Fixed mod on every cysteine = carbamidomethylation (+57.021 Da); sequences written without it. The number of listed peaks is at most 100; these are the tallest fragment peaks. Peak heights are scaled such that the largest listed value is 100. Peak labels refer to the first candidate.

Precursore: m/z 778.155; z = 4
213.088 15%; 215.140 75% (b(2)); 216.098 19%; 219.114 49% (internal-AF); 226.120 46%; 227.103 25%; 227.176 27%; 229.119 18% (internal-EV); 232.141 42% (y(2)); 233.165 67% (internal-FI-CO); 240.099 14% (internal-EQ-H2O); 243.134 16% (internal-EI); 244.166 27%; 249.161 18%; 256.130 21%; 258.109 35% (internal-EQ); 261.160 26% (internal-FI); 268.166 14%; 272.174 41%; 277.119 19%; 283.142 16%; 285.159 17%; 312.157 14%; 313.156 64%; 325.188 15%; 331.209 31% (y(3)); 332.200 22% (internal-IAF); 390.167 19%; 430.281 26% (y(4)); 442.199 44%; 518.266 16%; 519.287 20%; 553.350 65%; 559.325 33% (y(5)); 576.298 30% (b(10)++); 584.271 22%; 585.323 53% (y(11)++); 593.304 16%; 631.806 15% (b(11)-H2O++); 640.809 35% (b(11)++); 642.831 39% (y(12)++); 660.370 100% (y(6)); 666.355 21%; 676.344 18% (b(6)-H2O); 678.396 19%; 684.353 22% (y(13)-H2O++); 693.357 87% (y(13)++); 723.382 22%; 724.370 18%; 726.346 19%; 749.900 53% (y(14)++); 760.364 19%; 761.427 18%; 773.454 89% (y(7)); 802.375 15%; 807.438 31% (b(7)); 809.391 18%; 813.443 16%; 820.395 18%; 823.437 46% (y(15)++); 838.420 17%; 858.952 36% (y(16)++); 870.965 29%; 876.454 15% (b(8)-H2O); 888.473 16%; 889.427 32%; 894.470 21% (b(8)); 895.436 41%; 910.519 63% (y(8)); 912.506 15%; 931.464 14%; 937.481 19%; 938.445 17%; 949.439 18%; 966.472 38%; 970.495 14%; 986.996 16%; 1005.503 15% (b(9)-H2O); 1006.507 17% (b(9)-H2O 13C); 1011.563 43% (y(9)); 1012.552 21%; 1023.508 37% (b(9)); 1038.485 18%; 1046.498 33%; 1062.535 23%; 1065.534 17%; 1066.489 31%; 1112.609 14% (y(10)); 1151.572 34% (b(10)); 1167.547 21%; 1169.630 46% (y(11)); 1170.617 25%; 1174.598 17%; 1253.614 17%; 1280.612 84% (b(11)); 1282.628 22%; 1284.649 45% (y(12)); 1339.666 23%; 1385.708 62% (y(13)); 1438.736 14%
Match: LTLNDHISEQEIAFITDGTTHLTEVVGR, 99%
Chemical formula: C135H217N37O47 | Bond coverage: 21 of 27 | Protein's organism: Nitrospira moscoviensis

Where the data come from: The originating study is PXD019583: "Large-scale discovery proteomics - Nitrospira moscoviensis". The sample is from Nitrospira moscoviensis. Experimental condition: strain: M-1; genome: NZ_CP011801.1; material: cells; medium: NOB mineral salts medium with nitrite; setting: membrane bioreactor, steady state; extract: membrane protein fraction (DDM solubilised). The sample was digested using trypsin. Instrument of acquisition: Q Exactive.